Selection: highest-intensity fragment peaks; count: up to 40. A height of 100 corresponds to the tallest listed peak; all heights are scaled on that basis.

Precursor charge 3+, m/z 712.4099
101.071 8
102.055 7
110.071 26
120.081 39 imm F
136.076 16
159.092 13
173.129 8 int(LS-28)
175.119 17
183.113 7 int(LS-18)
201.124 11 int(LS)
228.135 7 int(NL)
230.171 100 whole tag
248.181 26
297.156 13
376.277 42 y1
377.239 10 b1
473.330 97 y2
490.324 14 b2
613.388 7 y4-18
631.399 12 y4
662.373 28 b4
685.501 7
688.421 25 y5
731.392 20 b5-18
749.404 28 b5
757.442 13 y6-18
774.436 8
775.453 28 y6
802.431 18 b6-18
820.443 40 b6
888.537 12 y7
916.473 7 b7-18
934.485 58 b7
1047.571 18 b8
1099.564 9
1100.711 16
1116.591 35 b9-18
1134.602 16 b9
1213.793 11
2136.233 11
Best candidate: (+229.16)-FLGDSANLSILSGGTPK(+229.16)
Certainty: almost certain, 99%
Molecular formula: C90[13C]8H161N21[15N]2O29; Calculated monoisotopic mass: 2134.2040 Da; Precursor mass error: +1.8 ppm; Share of listed intensity explained: 79%; Bond coverage: 14 of 16; Order not shown by the fragments: G3-D4, G14-T15

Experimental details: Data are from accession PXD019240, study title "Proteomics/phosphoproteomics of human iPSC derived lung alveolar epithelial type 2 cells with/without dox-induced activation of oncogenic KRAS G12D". The biological source of the sample is Homo sapiens. Sample details: strain: iPSC line with NKX2-1 GFP and SFTPC tdTomato reporters; material: iPSC-derived alveolar epithelial type 2 cells; genotype: doxycycline-inducible KRAS G12D in AAVS1; extract: whole proteome; tmt mix: doxycycline vs vehicle. The sample was digested using trypsin. Acquired on Q Exactive HF-X. Fragment peaks have been charge-reduced to 1+ wherever their charge could be determined.